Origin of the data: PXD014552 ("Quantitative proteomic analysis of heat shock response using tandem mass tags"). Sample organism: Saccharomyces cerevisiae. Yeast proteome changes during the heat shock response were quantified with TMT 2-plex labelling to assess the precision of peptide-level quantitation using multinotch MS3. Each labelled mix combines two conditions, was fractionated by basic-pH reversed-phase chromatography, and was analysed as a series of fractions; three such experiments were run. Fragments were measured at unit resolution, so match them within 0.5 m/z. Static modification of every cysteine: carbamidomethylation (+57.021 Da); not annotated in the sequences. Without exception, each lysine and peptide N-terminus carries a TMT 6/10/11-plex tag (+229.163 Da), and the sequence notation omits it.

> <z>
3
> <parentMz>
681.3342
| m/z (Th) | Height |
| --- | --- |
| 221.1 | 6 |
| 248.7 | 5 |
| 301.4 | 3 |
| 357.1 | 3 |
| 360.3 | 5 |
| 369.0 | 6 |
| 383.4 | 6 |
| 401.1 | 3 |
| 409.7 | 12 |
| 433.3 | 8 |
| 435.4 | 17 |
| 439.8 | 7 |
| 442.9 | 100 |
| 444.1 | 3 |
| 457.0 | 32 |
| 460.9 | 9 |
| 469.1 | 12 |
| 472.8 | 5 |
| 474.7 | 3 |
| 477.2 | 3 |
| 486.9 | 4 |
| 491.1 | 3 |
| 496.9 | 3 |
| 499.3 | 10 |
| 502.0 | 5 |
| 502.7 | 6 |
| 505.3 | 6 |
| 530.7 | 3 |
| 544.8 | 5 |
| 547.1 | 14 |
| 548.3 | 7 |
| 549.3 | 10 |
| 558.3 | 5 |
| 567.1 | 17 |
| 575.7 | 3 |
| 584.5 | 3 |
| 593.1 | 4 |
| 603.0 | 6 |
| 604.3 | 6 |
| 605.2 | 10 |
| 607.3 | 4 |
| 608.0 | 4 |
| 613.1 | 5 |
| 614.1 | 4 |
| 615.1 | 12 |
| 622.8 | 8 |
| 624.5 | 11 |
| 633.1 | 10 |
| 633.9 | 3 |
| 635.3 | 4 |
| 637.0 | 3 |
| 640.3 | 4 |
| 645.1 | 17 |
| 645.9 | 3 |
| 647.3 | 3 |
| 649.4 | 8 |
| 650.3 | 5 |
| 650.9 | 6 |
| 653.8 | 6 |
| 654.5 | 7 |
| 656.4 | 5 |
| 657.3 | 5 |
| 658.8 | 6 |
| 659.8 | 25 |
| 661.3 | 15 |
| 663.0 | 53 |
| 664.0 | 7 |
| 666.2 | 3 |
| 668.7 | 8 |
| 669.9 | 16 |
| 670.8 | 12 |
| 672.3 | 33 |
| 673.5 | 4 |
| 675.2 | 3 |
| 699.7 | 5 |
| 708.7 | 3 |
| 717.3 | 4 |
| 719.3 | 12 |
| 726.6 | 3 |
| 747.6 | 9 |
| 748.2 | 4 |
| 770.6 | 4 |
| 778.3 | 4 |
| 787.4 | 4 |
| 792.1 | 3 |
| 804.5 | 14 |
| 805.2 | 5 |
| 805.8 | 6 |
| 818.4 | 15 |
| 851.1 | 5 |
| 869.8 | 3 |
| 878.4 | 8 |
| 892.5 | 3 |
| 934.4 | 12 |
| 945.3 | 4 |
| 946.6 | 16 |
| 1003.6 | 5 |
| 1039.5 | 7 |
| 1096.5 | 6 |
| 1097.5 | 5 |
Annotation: 435.4 y3+; 548.3 y4+; 778.3 y6+; 892.5 y7+; 1039.5 y8+; 1096.5 y9+; 442.9 b2+; 719.3 b4+; 818.4 b5+; 946.6 b6+; 633.1 b9++; 804.5 b12++; 878.4 b13++; 934.4 b14++
Assignment: VNEM(ox)VQGM(ox)NDDIFIR, 99%
Modifications: oxidation on M4 and oxidation on M8
Molecular formula: C83[13C]4H141N22[15N]O29S2
Explained intensity: 26%
Backbone bonds with an ion: 11 of 14
Source protein: Proteasome component ECM29 (ECM29, P38737)
Species: Saccharomyces cerevisiae
Precursor neutral mass: 2040.981 Da
Residues the ladder does not order: V1-N2, E3-M4